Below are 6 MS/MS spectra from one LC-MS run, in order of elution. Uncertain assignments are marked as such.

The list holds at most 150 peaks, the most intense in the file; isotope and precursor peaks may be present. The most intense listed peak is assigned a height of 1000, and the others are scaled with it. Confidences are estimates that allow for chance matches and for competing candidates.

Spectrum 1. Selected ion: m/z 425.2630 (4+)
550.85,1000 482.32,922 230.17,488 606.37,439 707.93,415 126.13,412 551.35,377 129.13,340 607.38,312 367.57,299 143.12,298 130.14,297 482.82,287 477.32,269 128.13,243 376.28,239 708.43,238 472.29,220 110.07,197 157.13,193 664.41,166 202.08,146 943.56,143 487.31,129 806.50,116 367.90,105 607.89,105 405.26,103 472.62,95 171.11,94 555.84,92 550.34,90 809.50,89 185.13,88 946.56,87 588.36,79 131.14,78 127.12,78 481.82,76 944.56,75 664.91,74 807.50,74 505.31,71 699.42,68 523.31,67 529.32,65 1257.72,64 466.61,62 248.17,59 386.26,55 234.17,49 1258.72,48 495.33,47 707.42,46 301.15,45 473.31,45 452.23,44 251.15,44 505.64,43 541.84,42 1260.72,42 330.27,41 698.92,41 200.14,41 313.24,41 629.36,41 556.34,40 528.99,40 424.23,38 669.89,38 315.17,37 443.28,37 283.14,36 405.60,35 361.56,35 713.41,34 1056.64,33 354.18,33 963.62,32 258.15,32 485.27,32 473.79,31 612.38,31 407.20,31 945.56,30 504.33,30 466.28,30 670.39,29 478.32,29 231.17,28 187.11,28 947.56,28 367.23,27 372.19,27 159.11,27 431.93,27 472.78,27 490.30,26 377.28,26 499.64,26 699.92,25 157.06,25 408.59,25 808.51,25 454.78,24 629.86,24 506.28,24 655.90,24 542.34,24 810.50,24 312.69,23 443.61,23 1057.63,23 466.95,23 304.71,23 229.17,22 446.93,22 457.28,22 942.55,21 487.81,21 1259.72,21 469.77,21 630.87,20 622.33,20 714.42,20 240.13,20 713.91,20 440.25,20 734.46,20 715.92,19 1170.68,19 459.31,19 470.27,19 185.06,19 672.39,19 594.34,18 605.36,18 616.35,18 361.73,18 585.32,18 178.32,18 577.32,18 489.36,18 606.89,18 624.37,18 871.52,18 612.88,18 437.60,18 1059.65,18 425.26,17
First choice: no reliable match

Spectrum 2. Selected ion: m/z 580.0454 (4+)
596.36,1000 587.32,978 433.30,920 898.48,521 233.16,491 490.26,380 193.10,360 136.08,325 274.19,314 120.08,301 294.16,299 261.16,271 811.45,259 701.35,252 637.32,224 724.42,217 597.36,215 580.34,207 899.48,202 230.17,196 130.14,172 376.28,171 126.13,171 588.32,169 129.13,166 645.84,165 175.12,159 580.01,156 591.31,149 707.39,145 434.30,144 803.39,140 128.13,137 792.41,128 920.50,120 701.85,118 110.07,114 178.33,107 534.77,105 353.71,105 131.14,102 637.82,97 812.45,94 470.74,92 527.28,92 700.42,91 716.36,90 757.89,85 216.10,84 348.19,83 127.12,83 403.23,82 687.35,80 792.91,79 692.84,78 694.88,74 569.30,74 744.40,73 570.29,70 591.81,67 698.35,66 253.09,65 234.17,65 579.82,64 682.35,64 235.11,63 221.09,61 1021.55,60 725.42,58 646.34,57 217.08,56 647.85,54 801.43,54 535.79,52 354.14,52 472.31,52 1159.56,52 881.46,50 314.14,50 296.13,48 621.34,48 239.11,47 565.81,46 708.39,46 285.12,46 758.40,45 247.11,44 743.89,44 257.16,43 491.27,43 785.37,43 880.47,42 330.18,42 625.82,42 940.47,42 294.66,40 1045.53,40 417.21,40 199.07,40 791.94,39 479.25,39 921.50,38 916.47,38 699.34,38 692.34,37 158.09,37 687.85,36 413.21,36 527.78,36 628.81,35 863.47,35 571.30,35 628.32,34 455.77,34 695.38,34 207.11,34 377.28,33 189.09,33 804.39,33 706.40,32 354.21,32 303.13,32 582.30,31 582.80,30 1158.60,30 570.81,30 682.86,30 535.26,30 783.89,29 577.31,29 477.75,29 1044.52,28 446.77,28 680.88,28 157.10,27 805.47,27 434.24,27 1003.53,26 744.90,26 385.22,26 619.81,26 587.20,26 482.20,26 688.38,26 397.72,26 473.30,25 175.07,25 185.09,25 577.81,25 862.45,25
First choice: GYLNK[+229.1629]DTHDQLSEPSEVR
Confidence: 0.99
Also possible: none found
Ions assigned:
110.07	imm H
126.13	reporter ion
127.12	reporter ion
128.13	reporter ion
129.13	reporter ion
130.14	reporter ion
131.14	reporter ion
136.08	imm Y
157.10	int PS-CO
158.09	y1-NH3
175.12	y1
185.09	int PS
189.09	int DT-CO
193.10	a2
199.07	int DT-H2O
217.08	int DT
221.09	b2
230.17	cleaved tag
239.11	int TH
253.09	int HD
257.16	y2-NH3
274.19	y2
294.16	y5^2+
294.66	y5^2+ isotope
296.13	int SEP-H2O
314.14	int SEP
354.14	int DTH
385.22	y3-H2O
403.23	y3
472.31	int NK[+229.1629]
482.20	int THDQ
490.26	y4
491.27	y4 isotope
569.30	y5-H2O
570.29	y5-NH3
587.32	y5
588.32	y5 isotope
628.32	b9-H2O^2+
628.81	b9-NH3^2+
637.32	b9^2+
637.82	b9^2+ isotope
688.38	int NK[+229.1629]DT
692.34	b10-H2O^2+
692.84	b10-NH3^2+
698.35	y6-H2O
700.42	int LNK[+229.1629]D
701.35	b10^2+
701.85	b10^2+ isotope
716.36	y6
757.89	b11^2+
758.40	b11^2+ isotope
785.37	y7-H2O
792.41	b12-H2O^2+
792.91	b12-H2O^2+ isotope
803.39	y7
804.39	y7 isotope
805.47	b5
916.47	y8
920.50	b6
921.50	b6 isotope
1003.53	b7-H2O
1021.55	b7
1158.60	b8
1159.56	y10

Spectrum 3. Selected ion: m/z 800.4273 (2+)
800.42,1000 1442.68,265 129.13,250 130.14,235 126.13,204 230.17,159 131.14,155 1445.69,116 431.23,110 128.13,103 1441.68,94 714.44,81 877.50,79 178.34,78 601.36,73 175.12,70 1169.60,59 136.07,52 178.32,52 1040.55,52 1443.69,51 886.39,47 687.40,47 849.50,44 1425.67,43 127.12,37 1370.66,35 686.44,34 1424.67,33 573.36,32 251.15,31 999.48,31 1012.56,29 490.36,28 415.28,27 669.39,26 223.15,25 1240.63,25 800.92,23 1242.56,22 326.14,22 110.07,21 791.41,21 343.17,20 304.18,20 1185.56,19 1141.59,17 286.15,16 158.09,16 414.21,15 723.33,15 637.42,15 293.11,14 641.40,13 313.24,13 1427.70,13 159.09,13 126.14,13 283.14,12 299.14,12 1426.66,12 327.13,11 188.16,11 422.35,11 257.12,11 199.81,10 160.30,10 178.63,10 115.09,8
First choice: [+229.1629]-KGWLYYEAGQR
Confidence: 0.45
Also possible: K[+229.1629]GWLYYEAGQR, 0.40
Ions assigned, assuming the first:
126.13	reporter ion
127.12	reporter ion
128.13	reporter ion
129.13	reporter ion
130.14	reporter ion
131.14	reporter ion
136.07	imm Y
158.09	y1-NH3
159.09	imm W
175.12	y1
230.17	cleaved tag
257.12	int AGQ
286.15	y2-NH3
343.17	y3-NH3
414.21	y4-NH3
415.28	b2
431.23	y4
573.36	a3
601.36	b3
714.44	b4
723.33	y6
791.41	precursor-H2O^2+
800.42	precursor^2+
800.92	precursor^2+ isotope
849.50	a5
877.50	b5
886.39	y7
999.48	y8
1040.55	b6
1169.60	b7
1185.56	y9
1240.63	b8
1242.56	y10

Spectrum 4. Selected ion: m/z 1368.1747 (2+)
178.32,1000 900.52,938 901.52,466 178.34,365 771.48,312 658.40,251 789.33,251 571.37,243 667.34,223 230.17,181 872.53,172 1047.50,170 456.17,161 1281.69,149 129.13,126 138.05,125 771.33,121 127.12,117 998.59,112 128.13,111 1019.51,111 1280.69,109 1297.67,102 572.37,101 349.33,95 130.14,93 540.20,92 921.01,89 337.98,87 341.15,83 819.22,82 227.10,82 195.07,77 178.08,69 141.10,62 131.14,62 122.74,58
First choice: [+229.1629]-LLDSLEPPGEPGPSTNIPENDTVD
Confidence: 0.90
Also possible: none found
Ions assigned:
127.12	reporter ion
128.13	reporter ion
129.13	reporter ion
130.14	reporter ion
131.14	reporter ion
230.17	cleaved tag
341.15	int PEN
456.17	int PEND
571.37	b3
572.37	b3 isotope
658.40	b4
771.48	b5
789.33	y7
872.53	a6
900.52	b6
901.52	b6 isotope
1280.69	b10
1281.69	b10 isotope

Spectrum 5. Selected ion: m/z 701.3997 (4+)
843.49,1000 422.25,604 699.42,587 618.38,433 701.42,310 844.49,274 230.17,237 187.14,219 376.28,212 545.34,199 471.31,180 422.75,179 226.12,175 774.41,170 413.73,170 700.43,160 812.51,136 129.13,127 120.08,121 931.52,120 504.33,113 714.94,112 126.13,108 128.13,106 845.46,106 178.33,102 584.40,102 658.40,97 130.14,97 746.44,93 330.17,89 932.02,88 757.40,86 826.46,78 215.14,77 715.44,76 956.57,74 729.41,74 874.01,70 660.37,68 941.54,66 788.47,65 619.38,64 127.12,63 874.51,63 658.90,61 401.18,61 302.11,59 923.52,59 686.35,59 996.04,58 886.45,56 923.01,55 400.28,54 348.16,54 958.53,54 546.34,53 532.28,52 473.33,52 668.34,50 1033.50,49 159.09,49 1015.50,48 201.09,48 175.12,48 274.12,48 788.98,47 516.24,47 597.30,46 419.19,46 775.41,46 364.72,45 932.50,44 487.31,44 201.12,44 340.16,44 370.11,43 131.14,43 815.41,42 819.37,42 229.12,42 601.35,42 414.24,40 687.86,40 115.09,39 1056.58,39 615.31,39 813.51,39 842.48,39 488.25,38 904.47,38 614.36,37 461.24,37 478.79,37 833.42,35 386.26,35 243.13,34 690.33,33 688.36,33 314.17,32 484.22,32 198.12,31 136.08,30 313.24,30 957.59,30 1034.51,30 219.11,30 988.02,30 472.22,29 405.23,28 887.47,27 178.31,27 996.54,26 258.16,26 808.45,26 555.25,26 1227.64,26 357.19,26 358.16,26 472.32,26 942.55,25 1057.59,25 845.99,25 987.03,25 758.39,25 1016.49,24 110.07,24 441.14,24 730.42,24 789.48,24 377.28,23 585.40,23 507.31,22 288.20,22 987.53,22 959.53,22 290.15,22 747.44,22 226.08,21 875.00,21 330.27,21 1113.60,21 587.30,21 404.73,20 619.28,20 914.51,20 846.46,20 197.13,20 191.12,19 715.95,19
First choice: [+229.1629]-GLALDLEDGNFLK[+229.1629]LANN[+0.9840]GTVLR
Confidence: 0.99
Also possible: none found
Ions assigned:
120.08	imm F
126.13	reporter ion
127.12	reporter ion
128.13	reporter ion
129.13	reporter ion
130.14	reporter ion
131.14	reporter ion
175.12	y1
230.17	cleaved tag
288.20	y2
358.16	int DLE
400.28	b2
471.31	b3
472.32	b3 isotope
545.34	y5
546.34	y5 isotope
584.40	b4
585.40	b4 isotope
658.40	y10^2+
658.90	y10^2+ isotope
660.37	y6
699.42	b5
700.43	b5 isotope
714.94	y11^2+
715.44	y11^2+ isotope
715.95	y11^2+ 2nd isotope
774.41	y7
775.41	y7 isotope
788.47	y12^2+
788.98	y12^2+ isotope
789.48	y12^2+ 2nd isotope
812.51	b6
813.51	b6 isotope
874.01	y14^2+
874.51	y14^2+ isotope
875.00	y14^2+ 2nd isotope
914.51	b13-NH3^2+
931.52	y15^2+
932.02	y15^2+ isotope
941.54	b7
942.55	b7 isotope
958.53	y9
959.53	y9 isotope
987.03	y16-H2O^2+
996.04	y16^2+
996.54	y16^2+ isotope
1056.58	b8
1057.59	b8 isotope
1113.60	b9
1227.64	b10

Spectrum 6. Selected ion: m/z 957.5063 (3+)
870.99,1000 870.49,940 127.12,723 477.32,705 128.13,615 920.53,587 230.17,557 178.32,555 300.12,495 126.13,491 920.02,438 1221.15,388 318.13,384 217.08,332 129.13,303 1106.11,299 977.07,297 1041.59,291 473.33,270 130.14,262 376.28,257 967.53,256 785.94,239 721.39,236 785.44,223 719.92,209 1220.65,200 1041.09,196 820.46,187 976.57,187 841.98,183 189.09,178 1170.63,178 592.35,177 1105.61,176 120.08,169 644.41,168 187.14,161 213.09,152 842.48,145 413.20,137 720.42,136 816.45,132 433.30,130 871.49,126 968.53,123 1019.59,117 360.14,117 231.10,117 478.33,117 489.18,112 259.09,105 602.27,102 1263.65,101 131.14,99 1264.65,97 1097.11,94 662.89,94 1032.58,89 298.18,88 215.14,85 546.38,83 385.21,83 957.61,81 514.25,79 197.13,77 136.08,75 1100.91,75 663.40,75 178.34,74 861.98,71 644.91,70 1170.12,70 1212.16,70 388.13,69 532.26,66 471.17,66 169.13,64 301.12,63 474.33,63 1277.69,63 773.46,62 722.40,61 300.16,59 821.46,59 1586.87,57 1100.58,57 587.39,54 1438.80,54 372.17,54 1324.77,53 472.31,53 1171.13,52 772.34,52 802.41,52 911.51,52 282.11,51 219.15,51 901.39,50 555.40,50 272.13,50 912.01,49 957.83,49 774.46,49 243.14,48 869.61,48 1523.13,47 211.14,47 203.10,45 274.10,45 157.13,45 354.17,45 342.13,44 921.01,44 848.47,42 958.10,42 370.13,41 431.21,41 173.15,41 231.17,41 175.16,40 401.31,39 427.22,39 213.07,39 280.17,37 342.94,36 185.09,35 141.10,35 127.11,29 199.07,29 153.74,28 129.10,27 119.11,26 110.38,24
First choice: SETITEEELVGLMNK[+229.1629]FVEDTK[+229.1629]
Confidence: 0.99
Also possible: none found
Ions assigned:
120.08	imm F
126.13	reporter ion
127.12	reporter ion
128.13	reporter ion
129.13	reporter ion
130.14	reporter ion
131.14	reporter ion
187.14	int TI-CO
189.09	a2
197.13	int TI-H2O
199.07	b2-H2O
203.10	int ET-CO
213.09	int ET-H2O
215.14	int TI
217.08	b2
230.17	cleaved tag
231.10	int ET
231.17	cleaved tag isotope
243.14	int EL
259.09	int EE
300.12	b3-H2O
301.12	b3-H2O isotope
318.13	b3
342.13	int TEE-H2O
354.17	int EEL-H2O
360.14	int TEE
372.17	int EEL
376.28	y1
388.13	int EEE
413.20	b4-H2O
431.21	b4
472.31	int NK[+229.1629]
477.32	y2
478.33	y2 isotope
489.18	int TEEE
514.25	b5-H2O
532.26	b5
592.35	y3
662.89	y7^2+
663.40	y7^2+ isotope
719.92	y8^2+
720.42	y8^2+ isotope
721.39	y4
722.40	y4 isotope
772.34	b7-H2O
785.44	y9^2+
785.94	y9^2+ isotope
820.46	y5
821.46	y5 isotope
841.98	y10^2+
842.48	y10^2+ isotope
861.98	y11-NH3^2+
870.49	y11^2+
870.99	y11^2+ isotope
901.39	b8-H2O
911.51	y12-NH3^2+
912.01	y12-NH3^2+ isotope
920.02	y12^2+
920.53	y12^2+ isotope
967.53	y6
968.53	y6 isotope
976.57	y13^2+
977.07	y13^2+ isotope
1032.58	y14-NH3^2+
1041.09	y14^2+
1041.59	y14^2+ isotope
1097.11	y15-NH3^2+
1105.61	y15^2+
1106.11	y15^2+ isotope
1170.12	y16^2+
1170.63	y16^2+ isotope
1171.13	y16^2+ 2nd isotope
1220.65	y17^2+
1221.15	y17^2+ isotope
1324.77	y7

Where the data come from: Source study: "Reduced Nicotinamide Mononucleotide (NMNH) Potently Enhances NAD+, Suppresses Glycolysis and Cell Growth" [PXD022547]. Source species: Homo sapiens. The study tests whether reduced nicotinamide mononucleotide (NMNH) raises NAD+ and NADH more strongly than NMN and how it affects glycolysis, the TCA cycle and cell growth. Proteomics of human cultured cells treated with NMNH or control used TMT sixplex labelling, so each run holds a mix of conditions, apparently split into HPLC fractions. Proteins were cut into peptides with trypsin. For these measurements the instrument was Orbitrap Fusion Lumos and fragmentation was done by HCD.